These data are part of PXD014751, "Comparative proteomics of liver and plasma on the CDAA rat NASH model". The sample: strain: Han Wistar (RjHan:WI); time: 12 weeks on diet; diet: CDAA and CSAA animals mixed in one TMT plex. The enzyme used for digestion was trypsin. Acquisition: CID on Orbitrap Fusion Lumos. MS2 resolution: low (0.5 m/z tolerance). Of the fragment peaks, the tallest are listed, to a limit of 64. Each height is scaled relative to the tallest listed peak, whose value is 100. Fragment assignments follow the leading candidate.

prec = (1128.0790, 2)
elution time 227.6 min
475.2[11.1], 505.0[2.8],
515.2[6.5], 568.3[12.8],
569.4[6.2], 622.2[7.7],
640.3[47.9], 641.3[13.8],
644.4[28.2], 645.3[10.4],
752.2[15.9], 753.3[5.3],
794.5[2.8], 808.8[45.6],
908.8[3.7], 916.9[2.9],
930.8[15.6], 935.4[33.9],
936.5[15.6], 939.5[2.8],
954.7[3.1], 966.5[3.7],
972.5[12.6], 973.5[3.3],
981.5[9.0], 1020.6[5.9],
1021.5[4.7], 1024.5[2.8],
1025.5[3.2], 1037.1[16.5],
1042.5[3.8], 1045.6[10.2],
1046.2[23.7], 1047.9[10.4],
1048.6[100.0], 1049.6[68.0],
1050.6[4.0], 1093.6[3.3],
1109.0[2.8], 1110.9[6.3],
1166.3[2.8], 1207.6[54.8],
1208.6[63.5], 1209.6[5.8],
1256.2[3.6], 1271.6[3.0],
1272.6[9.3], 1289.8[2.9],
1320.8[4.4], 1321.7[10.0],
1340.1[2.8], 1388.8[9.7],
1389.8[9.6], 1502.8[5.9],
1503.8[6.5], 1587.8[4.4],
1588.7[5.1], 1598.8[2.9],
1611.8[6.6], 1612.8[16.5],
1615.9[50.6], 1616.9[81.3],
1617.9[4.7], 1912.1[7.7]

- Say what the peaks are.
  640.3 (y5); 966.5 (y8); 1207.6 (y11); 1320.8 (y12); 1611.8 (y15); 515.2 (b3); 644.4 (b4); 935.4 (b7); 1048.6 (b8); 1289.8 (b11); 1388.8 (b12); 1502.8 (b13); 752.2 (b13²⁺); 1615.9 (b14); 808.8 (b14²⁺); 930.8 (b16²⁺); 1045.6 (b18²⁺); 622.2 (y5-H2O); 1093.6 (y10-NH3); 1271.6 (b11-H2O); 1598.8 (b14-NH3); 1020.6 (a8); 1587.8 (a14); 641.3 (y5+i); 645.3 (b4+i); 936.5 (b7+i); 1049.6 (b8+i); 1389.8 (b12+i); 1503.8 (b13+i)

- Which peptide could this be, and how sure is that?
  (tmt)-DGIEPGHIPGSVNIPFTEF 99%

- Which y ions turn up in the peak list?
  y5, y8, y11, y12 and y15.

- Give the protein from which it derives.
  3-mercaptopyruvate sulfurtransferase (Mpst, P97532), residues 198 to 216.